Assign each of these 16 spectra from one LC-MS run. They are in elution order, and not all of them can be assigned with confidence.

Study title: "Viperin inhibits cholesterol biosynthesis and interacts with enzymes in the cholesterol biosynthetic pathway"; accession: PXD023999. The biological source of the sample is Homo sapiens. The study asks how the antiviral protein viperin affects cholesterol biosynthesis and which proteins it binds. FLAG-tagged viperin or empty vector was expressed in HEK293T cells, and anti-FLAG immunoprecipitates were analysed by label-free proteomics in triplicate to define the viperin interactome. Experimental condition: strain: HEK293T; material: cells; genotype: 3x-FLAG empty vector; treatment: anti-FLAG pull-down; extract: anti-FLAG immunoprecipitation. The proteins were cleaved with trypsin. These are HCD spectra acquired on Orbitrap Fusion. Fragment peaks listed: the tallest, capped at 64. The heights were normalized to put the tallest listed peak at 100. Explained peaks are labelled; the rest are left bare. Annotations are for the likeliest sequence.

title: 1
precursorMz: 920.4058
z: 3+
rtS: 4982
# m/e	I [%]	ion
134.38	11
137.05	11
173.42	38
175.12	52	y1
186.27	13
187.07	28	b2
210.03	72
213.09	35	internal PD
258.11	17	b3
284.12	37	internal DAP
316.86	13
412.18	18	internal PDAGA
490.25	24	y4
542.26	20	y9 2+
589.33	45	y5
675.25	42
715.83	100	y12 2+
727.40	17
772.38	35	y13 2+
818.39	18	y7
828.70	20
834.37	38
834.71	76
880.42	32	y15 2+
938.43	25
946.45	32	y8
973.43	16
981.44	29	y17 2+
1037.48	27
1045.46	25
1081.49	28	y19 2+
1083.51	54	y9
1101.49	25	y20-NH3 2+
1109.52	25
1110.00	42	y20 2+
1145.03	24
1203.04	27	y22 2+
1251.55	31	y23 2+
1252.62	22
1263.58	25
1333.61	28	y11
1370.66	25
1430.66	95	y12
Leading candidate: ADAPDAGAQ(deam)SDSELPSYHQNDVSLDR (80%); else none of these (20%)

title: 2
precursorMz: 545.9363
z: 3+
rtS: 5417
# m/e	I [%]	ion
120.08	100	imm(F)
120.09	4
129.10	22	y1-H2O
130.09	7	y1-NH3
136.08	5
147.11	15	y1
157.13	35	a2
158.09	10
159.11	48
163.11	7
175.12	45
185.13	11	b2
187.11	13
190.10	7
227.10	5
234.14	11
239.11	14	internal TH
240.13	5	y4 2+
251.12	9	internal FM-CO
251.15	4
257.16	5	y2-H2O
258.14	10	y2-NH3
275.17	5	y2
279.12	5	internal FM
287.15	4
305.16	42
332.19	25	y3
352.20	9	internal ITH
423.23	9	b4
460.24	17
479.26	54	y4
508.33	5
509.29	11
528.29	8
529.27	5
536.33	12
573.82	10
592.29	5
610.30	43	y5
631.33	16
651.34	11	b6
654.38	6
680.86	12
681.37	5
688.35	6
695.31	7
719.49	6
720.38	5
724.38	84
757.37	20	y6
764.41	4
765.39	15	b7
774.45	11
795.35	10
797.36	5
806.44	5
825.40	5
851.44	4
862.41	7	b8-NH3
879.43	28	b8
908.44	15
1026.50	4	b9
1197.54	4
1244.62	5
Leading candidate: AITHLN(deam)NNFMFGQK (85%); else AITHLNN(deam)NFMFGQK (10%)
Modifications: deamidation on N6 | Formula: C73H110N20O21S | Cleavages seen: 10 of 13

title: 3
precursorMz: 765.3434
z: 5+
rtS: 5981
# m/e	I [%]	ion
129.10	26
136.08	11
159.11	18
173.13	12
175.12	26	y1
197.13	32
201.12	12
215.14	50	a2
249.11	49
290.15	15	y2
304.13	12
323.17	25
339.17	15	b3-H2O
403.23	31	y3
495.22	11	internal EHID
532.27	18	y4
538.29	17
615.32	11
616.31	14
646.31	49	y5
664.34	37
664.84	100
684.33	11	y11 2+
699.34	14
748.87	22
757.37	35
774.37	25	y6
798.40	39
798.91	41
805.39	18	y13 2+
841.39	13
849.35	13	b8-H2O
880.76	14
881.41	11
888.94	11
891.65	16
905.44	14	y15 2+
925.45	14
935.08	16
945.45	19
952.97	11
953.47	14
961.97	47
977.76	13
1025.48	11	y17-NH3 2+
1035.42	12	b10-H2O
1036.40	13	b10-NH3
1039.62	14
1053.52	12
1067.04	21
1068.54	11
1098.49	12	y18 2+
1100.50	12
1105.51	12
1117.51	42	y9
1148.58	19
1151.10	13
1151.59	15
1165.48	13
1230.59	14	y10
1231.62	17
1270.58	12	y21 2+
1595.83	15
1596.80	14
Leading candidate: ELNSNHDGADETSEKEQQ(deam)EAIEHIDEVQNEIDR (45%); else ELNSNHDGADETSEKEQ(deam)QEAIEHIDEVQNEIDR (35%); else ELNSNHDGADETSEKEQQEAIEHIDEVQNEIDR as its M+1 isotope (5%); else none of these (15%)

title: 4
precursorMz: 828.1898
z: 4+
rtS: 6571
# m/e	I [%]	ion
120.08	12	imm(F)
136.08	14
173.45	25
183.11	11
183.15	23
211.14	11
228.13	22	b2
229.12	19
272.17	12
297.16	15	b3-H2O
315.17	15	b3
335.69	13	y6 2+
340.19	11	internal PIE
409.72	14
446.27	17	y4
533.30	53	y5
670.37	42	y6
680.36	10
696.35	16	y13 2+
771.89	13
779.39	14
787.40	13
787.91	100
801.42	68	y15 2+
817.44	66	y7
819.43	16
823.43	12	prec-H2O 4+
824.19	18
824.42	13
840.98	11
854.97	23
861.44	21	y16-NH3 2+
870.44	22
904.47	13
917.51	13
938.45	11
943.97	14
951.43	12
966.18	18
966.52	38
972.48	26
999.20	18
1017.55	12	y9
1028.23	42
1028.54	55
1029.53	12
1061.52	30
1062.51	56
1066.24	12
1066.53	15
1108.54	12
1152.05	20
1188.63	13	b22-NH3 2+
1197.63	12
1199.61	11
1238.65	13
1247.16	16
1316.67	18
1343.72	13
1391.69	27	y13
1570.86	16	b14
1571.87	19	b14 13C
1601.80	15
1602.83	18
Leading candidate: LNSVQSSERPLFLVHPIEGSTTVFHSLASR as its M+1 isotope (20%); else LNSVQ(deam)SSERPLFLVHPIEGSTTVFHSLASR (15%); else none of these (65%)

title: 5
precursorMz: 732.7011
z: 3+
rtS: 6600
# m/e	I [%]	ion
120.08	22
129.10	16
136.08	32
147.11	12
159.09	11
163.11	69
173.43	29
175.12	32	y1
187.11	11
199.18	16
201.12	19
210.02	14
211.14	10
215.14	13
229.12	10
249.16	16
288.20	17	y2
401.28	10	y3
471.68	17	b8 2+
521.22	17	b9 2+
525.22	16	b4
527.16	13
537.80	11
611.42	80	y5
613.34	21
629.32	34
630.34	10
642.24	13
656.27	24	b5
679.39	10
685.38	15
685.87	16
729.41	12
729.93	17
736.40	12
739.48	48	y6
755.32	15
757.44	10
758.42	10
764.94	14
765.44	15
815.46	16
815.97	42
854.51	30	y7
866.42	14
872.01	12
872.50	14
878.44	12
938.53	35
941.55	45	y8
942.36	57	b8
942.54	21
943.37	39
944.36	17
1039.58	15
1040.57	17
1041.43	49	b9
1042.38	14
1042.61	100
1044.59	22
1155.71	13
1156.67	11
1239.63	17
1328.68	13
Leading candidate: C(cam)NLHMN(deam)GNVITSDQPILLR (65%); else C(cam)NLHMNGN(deam)VITSDQPILLR (30%)

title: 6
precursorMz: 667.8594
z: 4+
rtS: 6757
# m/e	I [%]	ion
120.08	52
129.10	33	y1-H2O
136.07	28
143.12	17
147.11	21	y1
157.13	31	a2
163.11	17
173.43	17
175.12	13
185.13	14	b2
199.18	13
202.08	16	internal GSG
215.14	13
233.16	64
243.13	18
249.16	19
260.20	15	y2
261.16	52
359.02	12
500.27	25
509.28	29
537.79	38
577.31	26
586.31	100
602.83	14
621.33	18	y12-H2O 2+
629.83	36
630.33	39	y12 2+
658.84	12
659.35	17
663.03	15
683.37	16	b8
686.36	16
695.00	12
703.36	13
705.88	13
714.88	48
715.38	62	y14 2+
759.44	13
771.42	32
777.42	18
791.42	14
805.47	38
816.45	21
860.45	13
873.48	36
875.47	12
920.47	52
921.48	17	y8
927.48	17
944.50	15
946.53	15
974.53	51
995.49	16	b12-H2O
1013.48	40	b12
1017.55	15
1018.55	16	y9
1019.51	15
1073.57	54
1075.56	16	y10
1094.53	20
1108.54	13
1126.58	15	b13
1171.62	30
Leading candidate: AIGSSPLGSGEGLLGLSPGPNGH(ox)SHLLK (15%); else AIGSSPLGSGEGLLGLSPGPNGHSH(ox)LLK (15%); else none of these (70%)

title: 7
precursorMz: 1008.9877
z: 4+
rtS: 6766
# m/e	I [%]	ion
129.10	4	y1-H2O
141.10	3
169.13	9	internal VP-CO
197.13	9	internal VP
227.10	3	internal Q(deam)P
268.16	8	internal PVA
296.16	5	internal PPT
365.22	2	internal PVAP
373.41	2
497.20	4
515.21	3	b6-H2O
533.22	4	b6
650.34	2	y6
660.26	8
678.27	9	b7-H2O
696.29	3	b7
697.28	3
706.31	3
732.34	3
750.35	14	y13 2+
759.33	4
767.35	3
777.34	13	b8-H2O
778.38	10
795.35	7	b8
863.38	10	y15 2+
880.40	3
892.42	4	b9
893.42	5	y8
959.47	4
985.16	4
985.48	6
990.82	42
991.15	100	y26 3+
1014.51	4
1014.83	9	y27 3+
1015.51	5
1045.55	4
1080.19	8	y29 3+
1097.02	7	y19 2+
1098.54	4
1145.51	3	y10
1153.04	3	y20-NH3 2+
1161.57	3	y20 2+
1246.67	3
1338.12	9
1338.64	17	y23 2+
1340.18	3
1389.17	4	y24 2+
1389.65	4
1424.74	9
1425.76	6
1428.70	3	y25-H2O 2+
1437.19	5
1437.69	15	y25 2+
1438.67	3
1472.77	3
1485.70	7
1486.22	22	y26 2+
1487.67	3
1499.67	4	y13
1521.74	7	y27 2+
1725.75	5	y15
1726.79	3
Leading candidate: GSESATYVPVAPPTPAWQ(deam)PEIKPEPAWHDQDETSSVK (85%); else none of these (15%)
Modifications: deamidation on Q18 | Formula: C181H266N44O61 | Cleavages seen: 16 of 36

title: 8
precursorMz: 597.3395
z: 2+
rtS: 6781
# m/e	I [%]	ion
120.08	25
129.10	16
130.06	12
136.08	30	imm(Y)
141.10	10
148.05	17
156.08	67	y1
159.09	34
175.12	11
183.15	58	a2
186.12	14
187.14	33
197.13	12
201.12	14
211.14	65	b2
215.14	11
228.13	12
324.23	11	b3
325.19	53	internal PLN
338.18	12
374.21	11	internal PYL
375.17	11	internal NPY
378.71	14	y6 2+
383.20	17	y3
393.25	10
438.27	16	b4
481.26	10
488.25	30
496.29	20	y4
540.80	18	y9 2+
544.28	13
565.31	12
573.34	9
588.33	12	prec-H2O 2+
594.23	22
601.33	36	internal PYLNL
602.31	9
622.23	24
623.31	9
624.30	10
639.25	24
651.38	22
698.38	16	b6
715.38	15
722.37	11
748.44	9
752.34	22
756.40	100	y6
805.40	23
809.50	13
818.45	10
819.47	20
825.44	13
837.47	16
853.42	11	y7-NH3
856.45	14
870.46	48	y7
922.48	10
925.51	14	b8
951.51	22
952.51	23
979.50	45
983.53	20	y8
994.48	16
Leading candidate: IPLNPYLNLH (99%)
Modifications: none | Formula: C57H88N14O14 | Cleavages seen: 8 of 9

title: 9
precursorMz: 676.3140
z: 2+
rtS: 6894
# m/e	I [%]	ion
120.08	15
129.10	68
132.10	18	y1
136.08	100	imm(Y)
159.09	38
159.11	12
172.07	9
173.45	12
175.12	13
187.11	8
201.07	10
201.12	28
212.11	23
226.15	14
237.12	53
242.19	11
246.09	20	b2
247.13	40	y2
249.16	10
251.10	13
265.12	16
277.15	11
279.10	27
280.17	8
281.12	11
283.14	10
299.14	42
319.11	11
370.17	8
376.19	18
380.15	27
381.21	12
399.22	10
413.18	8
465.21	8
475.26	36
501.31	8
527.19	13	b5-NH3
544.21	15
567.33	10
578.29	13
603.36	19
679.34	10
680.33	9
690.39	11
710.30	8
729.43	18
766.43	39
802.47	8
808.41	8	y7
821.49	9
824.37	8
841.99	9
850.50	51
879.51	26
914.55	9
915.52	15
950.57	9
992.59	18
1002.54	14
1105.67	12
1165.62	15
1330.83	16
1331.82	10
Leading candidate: MNPNSPSITYDI (80%); else none of these (20%)

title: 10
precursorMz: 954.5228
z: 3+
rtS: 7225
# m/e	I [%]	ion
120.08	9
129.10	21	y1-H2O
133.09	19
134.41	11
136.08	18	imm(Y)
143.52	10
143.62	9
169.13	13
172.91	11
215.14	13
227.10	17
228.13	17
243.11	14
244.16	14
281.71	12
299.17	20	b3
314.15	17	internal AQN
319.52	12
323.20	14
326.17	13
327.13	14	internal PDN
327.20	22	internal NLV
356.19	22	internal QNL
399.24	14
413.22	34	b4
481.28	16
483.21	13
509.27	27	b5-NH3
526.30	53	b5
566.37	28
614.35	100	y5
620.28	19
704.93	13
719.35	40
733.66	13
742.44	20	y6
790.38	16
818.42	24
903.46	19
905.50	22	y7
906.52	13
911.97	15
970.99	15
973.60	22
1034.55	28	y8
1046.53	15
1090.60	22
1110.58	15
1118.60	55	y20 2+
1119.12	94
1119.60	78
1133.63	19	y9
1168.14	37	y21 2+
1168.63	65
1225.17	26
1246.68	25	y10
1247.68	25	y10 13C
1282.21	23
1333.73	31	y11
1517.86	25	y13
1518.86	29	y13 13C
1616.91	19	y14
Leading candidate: VAQNLVGPDNVHVALSLVEYKPELQK as its M+1 isotope (85%); else none of these (15%)
Modifications: none | Formula: C129H210N34O39 | Cleavages seen: 13 of 25

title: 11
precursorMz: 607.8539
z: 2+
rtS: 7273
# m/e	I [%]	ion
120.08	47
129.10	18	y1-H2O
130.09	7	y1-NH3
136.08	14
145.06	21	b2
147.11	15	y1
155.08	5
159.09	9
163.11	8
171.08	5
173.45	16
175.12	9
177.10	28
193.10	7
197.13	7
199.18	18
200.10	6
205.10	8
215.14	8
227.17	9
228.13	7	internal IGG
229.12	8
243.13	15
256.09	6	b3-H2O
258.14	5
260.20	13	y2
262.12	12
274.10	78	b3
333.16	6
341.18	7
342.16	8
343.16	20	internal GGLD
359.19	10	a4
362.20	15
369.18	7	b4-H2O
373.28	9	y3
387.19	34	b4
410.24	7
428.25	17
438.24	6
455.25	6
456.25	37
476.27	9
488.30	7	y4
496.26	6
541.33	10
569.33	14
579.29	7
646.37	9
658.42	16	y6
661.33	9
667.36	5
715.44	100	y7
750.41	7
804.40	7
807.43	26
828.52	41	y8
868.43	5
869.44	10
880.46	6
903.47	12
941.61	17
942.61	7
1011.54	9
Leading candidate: SGELIGGLDIIK (99%)
Modifications: none | Formula: C54H95N13O18 | Cleavages seen: 9 of 11

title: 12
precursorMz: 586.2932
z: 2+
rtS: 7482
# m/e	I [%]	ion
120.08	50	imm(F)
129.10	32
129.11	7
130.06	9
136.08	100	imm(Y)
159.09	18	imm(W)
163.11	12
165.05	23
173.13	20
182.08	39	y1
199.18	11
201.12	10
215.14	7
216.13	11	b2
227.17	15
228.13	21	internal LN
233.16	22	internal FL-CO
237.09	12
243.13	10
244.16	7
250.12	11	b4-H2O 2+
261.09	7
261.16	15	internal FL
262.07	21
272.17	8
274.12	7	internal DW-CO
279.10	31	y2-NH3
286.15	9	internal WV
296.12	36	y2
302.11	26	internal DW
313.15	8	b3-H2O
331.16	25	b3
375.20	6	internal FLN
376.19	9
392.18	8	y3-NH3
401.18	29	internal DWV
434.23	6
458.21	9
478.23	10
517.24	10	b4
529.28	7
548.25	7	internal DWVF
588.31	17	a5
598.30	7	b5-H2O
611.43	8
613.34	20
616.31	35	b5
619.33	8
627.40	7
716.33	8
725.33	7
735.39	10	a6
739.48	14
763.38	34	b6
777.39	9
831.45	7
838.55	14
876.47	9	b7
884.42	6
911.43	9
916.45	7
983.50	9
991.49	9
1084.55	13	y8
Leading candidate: SKDWVFLNY (99%)
Modifications: none | Formula: C57H78N12O15 | Cleavages seen: 8 of 8

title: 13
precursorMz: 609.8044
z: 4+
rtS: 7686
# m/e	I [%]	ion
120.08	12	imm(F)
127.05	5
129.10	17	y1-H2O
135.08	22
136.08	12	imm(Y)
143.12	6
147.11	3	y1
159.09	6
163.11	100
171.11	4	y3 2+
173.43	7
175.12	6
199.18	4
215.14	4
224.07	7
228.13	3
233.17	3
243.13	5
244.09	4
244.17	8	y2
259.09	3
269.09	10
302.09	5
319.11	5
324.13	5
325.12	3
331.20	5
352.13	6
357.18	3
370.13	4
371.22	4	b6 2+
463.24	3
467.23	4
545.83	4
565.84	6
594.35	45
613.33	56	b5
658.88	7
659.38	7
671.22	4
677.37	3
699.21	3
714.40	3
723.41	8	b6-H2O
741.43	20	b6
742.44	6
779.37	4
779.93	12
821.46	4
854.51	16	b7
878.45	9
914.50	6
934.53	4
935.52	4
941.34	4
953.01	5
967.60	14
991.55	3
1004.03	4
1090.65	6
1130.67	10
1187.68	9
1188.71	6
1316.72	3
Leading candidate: N(deam)VLREKIYSTAFDYFSC(cam)PPK (60%); else none of these (40%)

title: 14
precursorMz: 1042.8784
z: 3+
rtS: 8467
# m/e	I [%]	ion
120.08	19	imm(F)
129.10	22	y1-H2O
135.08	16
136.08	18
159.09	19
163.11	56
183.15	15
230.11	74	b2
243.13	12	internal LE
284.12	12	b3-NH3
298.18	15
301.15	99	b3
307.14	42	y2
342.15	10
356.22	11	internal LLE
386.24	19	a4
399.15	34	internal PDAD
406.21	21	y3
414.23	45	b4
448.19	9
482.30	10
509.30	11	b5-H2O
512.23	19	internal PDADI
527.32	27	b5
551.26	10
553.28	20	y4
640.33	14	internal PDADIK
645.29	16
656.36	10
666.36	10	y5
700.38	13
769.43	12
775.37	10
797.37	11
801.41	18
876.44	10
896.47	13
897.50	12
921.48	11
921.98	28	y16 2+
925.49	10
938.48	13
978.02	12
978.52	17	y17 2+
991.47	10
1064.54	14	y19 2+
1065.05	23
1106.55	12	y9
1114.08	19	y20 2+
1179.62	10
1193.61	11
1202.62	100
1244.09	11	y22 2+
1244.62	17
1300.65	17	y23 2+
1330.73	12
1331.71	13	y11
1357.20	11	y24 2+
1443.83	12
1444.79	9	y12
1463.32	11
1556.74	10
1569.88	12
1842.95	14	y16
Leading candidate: TQAILLEMVGDLPDADIKPPEN(deam)VLFVC(cam)K (65%); else none of these (35%)

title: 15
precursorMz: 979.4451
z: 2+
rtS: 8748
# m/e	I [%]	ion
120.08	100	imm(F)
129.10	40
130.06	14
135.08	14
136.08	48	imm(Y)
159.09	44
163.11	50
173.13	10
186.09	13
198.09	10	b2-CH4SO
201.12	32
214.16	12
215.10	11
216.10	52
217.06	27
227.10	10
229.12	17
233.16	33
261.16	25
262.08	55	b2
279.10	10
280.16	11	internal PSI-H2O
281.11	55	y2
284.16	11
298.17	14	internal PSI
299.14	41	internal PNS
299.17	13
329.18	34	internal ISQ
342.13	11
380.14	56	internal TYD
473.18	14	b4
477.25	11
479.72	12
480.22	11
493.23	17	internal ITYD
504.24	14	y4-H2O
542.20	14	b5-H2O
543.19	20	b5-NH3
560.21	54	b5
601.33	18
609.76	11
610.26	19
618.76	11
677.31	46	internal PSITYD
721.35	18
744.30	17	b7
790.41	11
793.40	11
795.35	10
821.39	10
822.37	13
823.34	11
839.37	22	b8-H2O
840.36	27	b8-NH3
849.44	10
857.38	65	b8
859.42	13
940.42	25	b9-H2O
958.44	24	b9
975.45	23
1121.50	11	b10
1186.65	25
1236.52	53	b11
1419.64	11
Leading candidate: M(ox)NPNSPSITYDISQLFD (99%)
Modifications: oxidation on M1 | Formula: C85H128N20O31S | Cleavages seen: 9 of 16

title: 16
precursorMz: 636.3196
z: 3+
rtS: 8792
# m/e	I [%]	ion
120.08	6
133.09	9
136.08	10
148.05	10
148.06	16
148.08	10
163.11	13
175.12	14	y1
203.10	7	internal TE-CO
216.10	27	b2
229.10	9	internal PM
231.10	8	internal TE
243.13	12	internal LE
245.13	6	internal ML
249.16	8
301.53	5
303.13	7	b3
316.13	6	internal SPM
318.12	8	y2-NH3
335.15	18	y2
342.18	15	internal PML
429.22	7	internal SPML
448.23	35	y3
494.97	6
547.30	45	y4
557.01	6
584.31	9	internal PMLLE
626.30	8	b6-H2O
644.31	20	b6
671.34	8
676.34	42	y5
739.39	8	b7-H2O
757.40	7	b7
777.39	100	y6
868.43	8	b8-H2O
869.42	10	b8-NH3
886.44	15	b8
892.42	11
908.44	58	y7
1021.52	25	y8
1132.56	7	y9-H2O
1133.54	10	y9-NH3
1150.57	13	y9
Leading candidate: SQSPMLLELMTEVLC(cam)R (99%)
Modifications: carbamidomethylation on C15 | Formula: C80H139N21O26S3 | Cleavages seen: 12 of 15